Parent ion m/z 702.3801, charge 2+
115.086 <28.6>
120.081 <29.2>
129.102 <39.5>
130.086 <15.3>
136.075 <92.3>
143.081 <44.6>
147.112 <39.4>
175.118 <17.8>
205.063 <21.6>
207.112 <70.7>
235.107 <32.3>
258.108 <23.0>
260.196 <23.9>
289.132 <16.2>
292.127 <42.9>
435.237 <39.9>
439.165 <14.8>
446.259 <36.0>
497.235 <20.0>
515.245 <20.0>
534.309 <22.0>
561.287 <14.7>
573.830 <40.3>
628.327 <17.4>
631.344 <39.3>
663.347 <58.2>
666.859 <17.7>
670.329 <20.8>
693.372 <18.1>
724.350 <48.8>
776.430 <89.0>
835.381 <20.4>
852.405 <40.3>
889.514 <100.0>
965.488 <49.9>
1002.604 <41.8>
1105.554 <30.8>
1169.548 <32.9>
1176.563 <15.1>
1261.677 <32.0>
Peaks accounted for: 115.086 = a2 | 129.102 = y1-H2O | 130.086 = y1-NH3 | 143.081 = b2 | 147.112 = y1 | 258.108 = b3 | 289.132 = internal-C[+57.0215]K | 435.237 = y3 | 497.235 = b6-H2O | 515.245 = b6 | 534.309 = y4 | 573.830 = y10++ | 628.327 = b7 | 631.344 = y11++ | 663.347 = y5 | 666.859 = y12++ | 693.372 = prec-H2O++ | 776.430 = y6 | 889.514 = y7 | 1002.604 = y8 | 1261.677 = y11
Top hit: AADGSLLIEVC[+57.0215]KK [99%]
PTMs: carbamidomethylation on C11 | Molecular formula: C60H106N16O20S | Backbone bonds with an ion: 10 of 12 | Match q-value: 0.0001 | Precursor neutral mass: 1402.746 Da
Looks chimeric with: YAGM[+15.9949]LQYDGELK (2+), giving 235.107 = b2 | 260.196 = y2 | 292.127 = b3 | 439.165 = b4 | 446.259 = y4 | 561.287 = y5 | 724.350 = y6 | 852.405 = y7 | 965.488 = y8 | 1169.548 = y10

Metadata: The sample is from Marchantia polymorpha. Protease used: trypsin. Precursors were fragmented using HCD; instrument: Q Exactive Plus.